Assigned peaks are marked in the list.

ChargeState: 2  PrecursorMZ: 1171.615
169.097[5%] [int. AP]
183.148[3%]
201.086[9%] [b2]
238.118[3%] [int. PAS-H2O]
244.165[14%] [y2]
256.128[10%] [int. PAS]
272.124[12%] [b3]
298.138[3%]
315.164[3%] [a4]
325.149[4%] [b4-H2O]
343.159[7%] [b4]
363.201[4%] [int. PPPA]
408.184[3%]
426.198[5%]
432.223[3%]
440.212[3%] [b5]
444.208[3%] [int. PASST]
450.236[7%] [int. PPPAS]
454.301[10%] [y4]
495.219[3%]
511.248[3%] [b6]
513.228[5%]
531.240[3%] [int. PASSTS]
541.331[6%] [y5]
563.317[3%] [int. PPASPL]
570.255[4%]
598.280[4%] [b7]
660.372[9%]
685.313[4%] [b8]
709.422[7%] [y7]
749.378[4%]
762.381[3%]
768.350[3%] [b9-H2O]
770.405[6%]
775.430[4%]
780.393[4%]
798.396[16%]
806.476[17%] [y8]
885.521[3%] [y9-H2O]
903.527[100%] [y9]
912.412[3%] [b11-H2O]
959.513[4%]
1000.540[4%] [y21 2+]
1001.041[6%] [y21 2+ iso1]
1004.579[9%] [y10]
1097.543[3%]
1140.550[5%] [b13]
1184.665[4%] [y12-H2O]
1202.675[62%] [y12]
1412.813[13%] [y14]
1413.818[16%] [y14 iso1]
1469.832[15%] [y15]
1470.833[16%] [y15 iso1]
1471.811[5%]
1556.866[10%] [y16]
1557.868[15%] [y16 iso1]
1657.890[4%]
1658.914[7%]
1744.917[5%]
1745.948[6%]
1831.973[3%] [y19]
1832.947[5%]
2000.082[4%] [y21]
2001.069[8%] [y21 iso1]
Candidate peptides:
1. AEAAPASSTSGPIPTTPPPASPLPK (0.99)
Calculated monoisotopic mass: 2341.2165 Da
Bonds covered: 18 of 24
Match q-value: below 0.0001
Protein's organism: Mytilus edulis
Measured neutral mass: 2341.215 Da
Order not shown by the fragments: A1-E2, P12-I13, P14-T15, P19-A20, P22-L23, P24-K25

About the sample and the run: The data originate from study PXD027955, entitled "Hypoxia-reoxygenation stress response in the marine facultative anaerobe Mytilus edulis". Origin (species): Mytilus edulis. Sample conditions: material: digestive gland mitochondria; extract: phosphoprotein enrichment; treatment: normoxic control. Digestion enzyme: trypsin. The instrument was Q Exactive.